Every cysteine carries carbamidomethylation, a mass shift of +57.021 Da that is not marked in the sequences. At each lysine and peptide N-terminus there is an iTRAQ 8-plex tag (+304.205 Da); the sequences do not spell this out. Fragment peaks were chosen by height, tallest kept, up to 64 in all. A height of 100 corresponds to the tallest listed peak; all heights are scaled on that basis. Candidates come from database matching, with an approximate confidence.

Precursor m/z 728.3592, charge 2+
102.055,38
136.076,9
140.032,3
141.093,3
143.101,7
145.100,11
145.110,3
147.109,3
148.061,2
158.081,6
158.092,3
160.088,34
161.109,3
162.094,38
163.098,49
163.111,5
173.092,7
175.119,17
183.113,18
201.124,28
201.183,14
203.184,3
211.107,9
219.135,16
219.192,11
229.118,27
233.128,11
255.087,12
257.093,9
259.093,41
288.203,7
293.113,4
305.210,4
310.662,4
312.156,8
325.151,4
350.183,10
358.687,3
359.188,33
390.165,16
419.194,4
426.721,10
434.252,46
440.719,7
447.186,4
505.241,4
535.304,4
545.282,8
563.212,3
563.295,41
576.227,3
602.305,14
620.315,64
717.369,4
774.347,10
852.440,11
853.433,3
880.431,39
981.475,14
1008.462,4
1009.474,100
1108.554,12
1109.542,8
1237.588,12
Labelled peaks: 102.055 [y1-18] | 136.076 [Imm-Y] | 201.124 [y2-18] | 211.107 [int EV-18] | 219.135 [y2] | 229.118 [int EV] | 293.113 [int YE] | 305.210 [intact tag] | 390.165 [int PYE] | 434.252 [b1] | 447.186 [int EGPY] | 535.304 [a2] | 545.282 [b2-18] | 563.295 [b2] | 602.305 [b3-18] | 620.315 [b3] | 717.369 [b4] | 852.440 [a5] | 880.431 [b5] | 981.475 [a6] | 1009.474 [b6] | 1108.554 [b7] | 1237.588 [b8]
Possible peptides: {"EEGPYEVEVT": "99%"}
Mods: only the fixed ones; Molecular formula: C57[13C]7H98N13[15N]O24; Calculated monoisotopic mass: 1454.7084 Da; Mass error: -3.1 ppm; Matched intensity: 55%; Protein: Filamin-A (FLNA, P21333); Neutral mass: 1454.704 Da; Specificity: one end was not made by the enzyme

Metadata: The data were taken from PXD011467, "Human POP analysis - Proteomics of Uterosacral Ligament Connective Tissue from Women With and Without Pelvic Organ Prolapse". The material is from Homo sapiens. Sample conditions: material: uterosacral ligament connective tissue. Digestion enzyme: trypsin. Instrument: Q Exactive.